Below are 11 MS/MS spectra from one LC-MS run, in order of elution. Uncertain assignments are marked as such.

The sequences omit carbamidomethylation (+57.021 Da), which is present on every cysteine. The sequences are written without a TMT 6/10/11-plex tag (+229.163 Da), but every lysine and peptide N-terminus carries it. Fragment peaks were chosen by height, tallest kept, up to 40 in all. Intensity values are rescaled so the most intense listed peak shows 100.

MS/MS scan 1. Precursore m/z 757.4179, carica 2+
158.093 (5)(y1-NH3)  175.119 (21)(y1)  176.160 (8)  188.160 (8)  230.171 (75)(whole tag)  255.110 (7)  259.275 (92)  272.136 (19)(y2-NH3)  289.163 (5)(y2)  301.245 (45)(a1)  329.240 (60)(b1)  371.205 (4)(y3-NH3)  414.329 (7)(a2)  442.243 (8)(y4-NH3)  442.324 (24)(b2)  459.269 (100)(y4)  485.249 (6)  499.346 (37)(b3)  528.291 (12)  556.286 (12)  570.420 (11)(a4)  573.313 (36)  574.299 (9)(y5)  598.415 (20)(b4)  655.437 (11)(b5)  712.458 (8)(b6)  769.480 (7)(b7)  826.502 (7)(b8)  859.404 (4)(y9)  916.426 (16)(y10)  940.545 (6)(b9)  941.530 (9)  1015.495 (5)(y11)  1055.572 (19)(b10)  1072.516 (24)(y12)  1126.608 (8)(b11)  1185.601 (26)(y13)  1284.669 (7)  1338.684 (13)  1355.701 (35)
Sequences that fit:
- VIGVGGGGNN(deam)AVNR (confidence 70%)
- VIGVGGGGN(deam)NAVNR (confidence 30%)
The peaks do not settle the modification site.

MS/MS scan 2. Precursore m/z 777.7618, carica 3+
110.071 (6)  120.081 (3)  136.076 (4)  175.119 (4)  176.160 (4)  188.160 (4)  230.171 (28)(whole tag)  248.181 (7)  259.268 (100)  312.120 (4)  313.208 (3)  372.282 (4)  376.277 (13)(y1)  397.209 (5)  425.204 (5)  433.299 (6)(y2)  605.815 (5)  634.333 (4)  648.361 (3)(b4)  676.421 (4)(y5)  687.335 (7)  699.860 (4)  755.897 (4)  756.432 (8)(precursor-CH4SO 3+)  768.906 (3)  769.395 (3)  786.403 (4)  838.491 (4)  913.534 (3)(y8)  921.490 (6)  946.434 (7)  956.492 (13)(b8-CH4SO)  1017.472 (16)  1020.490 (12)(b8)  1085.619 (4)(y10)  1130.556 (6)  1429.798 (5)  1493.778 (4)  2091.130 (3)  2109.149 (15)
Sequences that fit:
- GM(ox)TLEAGDIIATGT(-h2o)PSGVGK (confidence 30%)
- GM(ox)TLEAGDIIAT(-h2o)GTPSGVGK (confidence 5%)
- anything else (confidence 65%)
The peaks do not settle the modification site.

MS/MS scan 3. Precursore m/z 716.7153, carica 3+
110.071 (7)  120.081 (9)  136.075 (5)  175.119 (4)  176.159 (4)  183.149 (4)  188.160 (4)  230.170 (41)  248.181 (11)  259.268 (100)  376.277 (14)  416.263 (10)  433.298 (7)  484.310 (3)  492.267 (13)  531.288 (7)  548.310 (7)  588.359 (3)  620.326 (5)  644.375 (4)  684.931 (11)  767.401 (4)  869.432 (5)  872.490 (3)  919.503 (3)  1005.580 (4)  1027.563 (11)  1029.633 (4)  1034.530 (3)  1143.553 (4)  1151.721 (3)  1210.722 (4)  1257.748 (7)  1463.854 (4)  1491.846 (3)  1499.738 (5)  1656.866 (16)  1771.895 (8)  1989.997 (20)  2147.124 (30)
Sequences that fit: no confident match

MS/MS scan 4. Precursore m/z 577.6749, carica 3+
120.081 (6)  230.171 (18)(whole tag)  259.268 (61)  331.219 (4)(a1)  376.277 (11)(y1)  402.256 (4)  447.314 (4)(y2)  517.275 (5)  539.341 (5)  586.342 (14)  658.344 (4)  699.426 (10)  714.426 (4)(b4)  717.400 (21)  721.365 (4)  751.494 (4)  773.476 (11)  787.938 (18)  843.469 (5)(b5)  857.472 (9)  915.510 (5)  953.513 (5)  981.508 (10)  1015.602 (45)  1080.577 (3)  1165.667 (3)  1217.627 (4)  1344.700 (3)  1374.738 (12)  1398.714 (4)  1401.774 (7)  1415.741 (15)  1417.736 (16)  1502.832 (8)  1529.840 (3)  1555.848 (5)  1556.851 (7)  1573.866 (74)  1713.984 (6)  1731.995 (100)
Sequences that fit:
- EILEEALQQAK with an M+1 precursor (confidence 45%)
- anything else (confidence 55%)

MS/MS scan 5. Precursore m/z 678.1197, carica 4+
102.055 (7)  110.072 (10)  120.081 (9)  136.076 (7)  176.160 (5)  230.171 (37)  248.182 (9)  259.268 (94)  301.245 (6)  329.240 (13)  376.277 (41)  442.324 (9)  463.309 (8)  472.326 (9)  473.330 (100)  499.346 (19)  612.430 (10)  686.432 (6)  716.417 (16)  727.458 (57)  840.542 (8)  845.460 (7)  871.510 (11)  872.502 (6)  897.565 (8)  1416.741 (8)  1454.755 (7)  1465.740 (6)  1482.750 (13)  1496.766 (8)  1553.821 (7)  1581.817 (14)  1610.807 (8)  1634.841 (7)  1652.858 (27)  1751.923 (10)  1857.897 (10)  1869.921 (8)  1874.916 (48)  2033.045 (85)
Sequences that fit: unidentified

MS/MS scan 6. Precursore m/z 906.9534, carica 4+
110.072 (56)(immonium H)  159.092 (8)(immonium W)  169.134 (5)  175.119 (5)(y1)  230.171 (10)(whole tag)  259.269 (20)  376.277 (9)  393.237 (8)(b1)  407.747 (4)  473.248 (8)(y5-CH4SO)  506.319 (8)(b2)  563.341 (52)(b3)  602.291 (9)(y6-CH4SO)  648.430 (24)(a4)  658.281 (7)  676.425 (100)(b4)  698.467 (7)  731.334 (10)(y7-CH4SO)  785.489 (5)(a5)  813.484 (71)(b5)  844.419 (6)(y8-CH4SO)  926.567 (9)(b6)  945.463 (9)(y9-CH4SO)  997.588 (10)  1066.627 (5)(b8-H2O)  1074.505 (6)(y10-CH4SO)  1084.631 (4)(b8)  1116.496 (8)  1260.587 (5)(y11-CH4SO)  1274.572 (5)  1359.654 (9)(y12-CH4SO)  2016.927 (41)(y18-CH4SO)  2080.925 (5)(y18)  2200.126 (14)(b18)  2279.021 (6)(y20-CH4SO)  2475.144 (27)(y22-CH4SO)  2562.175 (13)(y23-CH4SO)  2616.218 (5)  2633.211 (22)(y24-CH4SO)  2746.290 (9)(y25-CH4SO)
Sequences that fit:
- YLGIHIASPVFDGAREEDVWETLEEAGM(ox)SR with an M+2 precursor (confidence 75%)
- YLGIHIASPVFDGAREEDVW(ox)ETLEEAGMSR with an M+2 precursor (confidence 15%)
The peaks do not settle the modification site.

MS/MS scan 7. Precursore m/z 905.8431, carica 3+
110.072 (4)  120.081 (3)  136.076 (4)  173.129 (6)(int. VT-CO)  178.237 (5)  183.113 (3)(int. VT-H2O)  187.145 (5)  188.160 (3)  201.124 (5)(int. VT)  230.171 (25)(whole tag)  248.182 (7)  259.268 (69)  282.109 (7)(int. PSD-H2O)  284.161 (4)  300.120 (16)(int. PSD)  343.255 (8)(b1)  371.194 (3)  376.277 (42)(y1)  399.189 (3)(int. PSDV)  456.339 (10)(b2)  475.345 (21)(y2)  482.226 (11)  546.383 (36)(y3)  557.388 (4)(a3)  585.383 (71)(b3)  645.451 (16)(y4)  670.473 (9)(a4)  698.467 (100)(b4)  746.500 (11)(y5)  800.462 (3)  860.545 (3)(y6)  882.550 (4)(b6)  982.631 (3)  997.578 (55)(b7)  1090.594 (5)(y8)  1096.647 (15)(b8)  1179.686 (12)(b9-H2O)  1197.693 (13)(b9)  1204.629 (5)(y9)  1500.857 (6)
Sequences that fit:
- LLEIPSDVTVTLNDN(deam)NTVAVK with an M+1 precursor (confidence 75%)
- LLEIPSDVTVTLN(deam)DNNTVAVK with an M+1 precursor (confidence 5%)
- LLEIPSDVTVTLN(deam)DN(deam)NTVAVK (confidence 5%)
- anything else (confidence 15%)
Either deamidation, or the instrument picked a heavier isotope.

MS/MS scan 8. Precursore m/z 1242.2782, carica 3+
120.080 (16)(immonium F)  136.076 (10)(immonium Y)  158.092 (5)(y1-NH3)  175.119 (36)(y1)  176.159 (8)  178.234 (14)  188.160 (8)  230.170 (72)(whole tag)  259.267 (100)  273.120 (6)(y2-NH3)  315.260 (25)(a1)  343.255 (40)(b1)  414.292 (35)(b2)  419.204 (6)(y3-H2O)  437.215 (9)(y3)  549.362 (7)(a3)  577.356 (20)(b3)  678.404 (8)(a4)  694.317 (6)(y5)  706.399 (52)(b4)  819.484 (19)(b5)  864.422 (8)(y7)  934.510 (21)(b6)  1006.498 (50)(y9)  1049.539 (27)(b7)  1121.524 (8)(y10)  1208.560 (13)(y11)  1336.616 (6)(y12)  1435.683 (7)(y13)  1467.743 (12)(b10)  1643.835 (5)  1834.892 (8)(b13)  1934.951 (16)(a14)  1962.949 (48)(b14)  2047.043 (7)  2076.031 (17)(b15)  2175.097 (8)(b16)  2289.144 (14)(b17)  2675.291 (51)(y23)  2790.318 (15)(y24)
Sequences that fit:
- LAYEIN(deam)DFRDGFYQIVNVQSDAAAVQEFDR with an M+1 precursor (confidence 90%)

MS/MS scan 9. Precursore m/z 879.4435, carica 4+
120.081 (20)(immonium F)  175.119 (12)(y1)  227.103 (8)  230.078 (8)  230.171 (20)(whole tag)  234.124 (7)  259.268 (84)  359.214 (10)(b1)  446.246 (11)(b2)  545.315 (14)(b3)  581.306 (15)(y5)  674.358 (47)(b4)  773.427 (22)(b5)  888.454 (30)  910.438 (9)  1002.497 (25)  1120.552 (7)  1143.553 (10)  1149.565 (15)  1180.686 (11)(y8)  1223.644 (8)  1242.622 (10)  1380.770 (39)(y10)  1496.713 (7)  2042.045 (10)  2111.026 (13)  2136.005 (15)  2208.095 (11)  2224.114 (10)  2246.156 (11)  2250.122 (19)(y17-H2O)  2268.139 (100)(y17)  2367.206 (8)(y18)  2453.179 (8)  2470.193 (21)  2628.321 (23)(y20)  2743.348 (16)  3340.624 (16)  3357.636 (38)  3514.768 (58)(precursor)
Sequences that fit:
- ESVEVNNFVPEYLTFDAEKLEGTFTR with a sodium ion in place of a proton (+21.982 Da); the site is not settled (confidence 40%)
- anything else (confidence 60%)

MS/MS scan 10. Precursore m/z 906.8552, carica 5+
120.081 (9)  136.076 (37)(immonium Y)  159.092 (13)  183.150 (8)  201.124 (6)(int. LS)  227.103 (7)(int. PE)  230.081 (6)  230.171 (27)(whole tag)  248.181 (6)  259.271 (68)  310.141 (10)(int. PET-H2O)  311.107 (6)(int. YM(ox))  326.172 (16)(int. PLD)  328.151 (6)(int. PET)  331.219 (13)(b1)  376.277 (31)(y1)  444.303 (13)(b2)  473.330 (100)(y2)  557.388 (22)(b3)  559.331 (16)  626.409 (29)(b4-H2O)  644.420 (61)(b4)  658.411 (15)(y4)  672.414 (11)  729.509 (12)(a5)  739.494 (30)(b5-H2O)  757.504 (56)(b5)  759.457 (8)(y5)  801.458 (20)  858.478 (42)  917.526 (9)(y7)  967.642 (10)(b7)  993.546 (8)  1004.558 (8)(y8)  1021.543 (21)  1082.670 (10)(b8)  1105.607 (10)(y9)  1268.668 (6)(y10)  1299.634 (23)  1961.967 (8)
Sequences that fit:
- TILSLPLDENDEGNPETAVTAEN(deam)LAYM(ox)IYTSGTTGQPK with an M+1 precursor (confidence 25%)
- TILSLPLDENDEGN(deam)PETAVTAENLAYM(ox)IYTSGTTGQPK with an M+1 precursor (confidence 25%)
- TILSLPLDEN(deam)DEGNPETAVTAEN(deam)LAYM(ox)IYTSGTTGQPK (confidence 10%)
- TILSLPLDEN(deam)DEGN(deam)PETAVTAENLAYM(ox)IYTSGTTGQPK (confidence 10%)
- anything else (confidence 30%)

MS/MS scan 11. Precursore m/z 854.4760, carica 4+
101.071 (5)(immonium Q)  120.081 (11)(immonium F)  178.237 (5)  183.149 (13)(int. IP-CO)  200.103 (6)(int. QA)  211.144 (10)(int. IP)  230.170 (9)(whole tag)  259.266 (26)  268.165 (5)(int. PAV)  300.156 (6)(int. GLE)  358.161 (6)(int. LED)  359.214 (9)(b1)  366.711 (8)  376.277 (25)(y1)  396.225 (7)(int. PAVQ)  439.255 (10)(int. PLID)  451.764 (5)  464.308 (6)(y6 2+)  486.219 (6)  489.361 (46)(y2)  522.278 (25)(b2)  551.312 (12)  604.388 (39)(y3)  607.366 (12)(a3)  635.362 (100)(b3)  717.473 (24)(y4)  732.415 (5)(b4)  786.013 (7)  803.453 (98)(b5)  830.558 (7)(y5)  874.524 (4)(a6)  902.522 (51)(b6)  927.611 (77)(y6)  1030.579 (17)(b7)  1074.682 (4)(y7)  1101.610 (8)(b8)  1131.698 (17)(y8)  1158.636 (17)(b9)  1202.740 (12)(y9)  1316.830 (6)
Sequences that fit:
- EYIPAVQAGLEDALEN(deam)GVLAGFPLIDIK (confidence 85%)
- EYIPAVQAGLEDALENGVLAGFPLIDIK with an M+1 precursor (confidence 5%)
Either deamidation, or the instrument picked a heavier isotope.

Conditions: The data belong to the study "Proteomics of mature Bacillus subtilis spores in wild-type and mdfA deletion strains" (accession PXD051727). The sample originates from Bacillus subtilis PY79. Conditions of this sample: strain: PY79; material: mature spores; extract: high pH reversed-phase peptide fraction; fraction: 4. The proteins were cleaved with trypsin. The instrument used was Orbitrap Fusion.